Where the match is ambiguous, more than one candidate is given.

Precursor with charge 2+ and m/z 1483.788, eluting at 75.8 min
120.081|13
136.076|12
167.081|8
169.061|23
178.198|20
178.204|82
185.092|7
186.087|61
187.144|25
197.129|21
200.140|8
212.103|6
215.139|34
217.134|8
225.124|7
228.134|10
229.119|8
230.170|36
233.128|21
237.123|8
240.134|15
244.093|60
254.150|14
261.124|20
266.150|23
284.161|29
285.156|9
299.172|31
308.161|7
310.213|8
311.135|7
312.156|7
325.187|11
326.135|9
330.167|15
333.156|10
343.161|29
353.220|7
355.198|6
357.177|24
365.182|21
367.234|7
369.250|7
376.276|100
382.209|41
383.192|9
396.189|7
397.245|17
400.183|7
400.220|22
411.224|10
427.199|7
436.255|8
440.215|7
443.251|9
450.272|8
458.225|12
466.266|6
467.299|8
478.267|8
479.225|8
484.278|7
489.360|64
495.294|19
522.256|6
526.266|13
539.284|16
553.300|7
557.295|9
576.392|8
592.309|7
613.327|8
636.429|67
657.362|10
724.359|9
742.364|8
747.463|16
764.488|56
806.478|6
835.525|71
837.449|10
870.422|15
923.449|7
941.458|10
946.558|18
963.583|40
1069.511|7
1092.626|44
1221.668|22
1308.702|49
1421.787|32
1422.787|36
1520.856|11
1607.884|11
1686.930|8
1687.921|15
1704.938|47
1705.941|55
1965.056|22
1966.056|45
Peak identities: 120.081 (imm F) | 136.076 (imm Y) | 167.081 (internal-PS-H2O) | 169.061 (b2-NH3+) | 185.092 (internal-PS) | 186.087 (b2+) | 187.144 (internal-LT-CO) | 197.129 (internal-LT-H2O) | 200.140 (internal-QV-CO) | 215.139 (internal-LT) | 228.134 (internal-QV) | 229.119 (internal-ID) | 230.170 (cleaved tag) | 233.128 (internal-PY-CO) | 244.093 (internal-DQ) | 261.124 (internal-PY) | 266.150 (internal-PSV-H2O) | 284.161 (internal-PSV) | 299.172 (b3+) | 312.156 (internal-TID-H2O) | 330.167 (internal-TID) | 343.161 (internal-DQV) | 357.177 (internal-IDQ) | 376.276 (y1+) | 382.209 (b4-H2O+) | 383.192 (b4-NH3+) | 397.245 (internal-PSVL) | 400.220 (b4+) | 443.251 (internal-LTID) | 458.225 (internal-TIDQ) | 484.278 (internal-PSVLS) | 489.360 (y2+) | 495.294 (b5-H2O+) | 636.429 (y3+) | 657.362 (internal-PYPSVL) | 747.463 (y4-NH3+) | 764.488 (y4+) | 835.525 (y5+) | 837.449 (b8-H2O+) | 946.558 (y6-NH3+) | 963.583 (y6+) | 1092.626 (y7+) | 1221.668 (y8+) | 1308.702 (y9+) | 1421.787 (y10+) | 1422.787 (y10+ isotope) | 1520.856 (y11+) | 1607.884 (y12+) | 1686.930 (y13-H2O+) | 1687.921 (y13-NH3+) | 1704.938 (y13+) | 1705.941 (y13+ isotope) | 1965.056 (y15+) | 1966.056 (y15+ isotope)
Interpretation: GQLTIDQVFPYPSVLSEEQAQFLK(+229.16) (0.99)
Modifications: a TMT 6/10/11-plex tag on K24
Molecular formula: C134[13C]4H213N30[15N]O41
Calculated monoisotopic mass: 2965.5640 Da
Intensity explained: 76%
Source protein: Very long-chain specific acyl-CoA dehydrogenase, mitochondrial (Acadvl, P50544)
Species: Mus musculus
Order taken from the database: G1-Q2, I5-F9, P10-Y11

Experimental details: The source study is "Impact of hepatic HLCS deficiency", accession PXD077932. Organism of origin: Mus musculus. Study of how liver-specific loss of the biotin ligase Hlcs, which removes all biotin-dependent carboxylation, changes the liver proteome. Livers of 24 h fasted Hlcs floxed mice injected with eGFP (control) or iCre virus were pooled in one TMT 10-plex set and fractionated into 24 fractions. The sample: run type: fraction series; material: liver; genotype: Hlcs floxed; time: 24 h fasted; tmt mix: eGFP-injected control and iCre-injected Hlcs liver knockout; fraction: 4. The enzyme used for digestion was trypsin. Fragmentation was carried out by HCD, with Orbitrap Fusion Lumos as the instrument.